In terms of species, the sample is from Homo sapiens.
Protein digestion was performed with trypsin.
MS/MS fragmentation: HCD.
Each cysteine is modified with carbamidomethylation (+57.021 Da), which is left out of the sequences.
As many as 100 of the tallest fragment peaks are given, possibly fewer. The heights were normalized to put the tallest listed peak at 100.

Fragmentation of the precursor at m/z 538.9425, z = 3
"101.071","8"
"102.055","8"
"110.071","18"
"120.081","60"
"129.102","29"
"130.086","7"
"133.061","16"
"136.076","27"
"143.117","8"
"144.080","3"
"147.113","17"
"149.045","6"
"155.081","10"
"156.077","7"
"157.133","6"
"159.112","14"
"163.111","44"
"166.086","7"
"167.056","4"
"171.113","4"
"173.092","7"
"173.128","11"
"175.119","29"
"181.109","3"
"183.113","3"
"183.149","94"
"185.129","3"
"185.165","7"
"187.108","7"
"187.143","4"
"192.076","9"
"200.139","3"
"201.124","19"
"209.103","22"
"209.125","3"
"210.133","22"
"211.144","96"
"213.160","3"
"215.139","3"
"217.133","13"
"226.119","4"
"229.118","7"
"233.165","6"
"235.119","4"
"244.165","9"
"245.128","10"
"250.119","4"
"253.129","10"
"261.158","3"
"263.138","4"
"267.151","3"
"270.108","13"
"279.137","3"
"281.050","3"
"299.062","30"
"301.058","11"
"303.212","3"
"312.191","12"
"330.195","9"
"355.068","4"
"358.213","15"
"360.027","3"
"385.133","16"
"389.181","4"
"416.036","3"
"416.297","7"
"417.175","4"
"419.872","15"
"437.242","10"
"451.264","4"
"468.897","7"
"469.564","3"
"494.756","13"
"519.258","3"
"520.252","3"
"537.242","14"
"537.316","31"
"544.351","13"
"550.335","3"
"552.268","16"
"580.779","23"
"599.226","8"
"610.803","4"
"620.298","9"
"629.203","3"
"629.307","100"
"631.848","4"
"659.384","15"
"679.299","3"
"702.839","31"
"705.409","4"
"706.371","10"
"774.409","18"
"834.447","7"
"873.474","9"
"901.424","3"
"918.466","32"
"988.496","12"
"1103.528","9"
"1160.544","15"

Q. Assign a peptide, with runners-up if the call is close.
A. PLFPGN[Deamidated]DVDDQLKR
ID confidence: 0.99

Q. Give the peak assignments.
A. y1 175.119 | y2 303.212 | y3 416.297 | y4 544.351 | y5 659.384 | y5++ 330.195 | y6 774.409 | y7 873.474 | y7++ 437.242 | y8 988.496 | y8++ 494.756 | y9 1103.528 | y9++ 552.268 | y10 1160.544 | y10++ 580.779 | y11++ 629.307 | y11+++ 419.872 | y12++ 702.839 | y12+++ 468.897 | b2 211.144 | b3 358.213 | y3-NH3++ 200.139 | y11-H2O++ 620.298 | a2 183.149 | int(PG) 155.081 | int(FP-CO) 217.133 | int(LF-CO) 233.165 | int(FP) 245.128 | int(LF) 261.158 | int(PGN[Deamidated]) 270.108 | int(PGN[Deamidated]D) 385.133 | int(FPGN[Deamidated]) 417.175 | int(PGN[Deamidated]DVD) 599.226 | immonium Q 101.071 | immonium F 120.081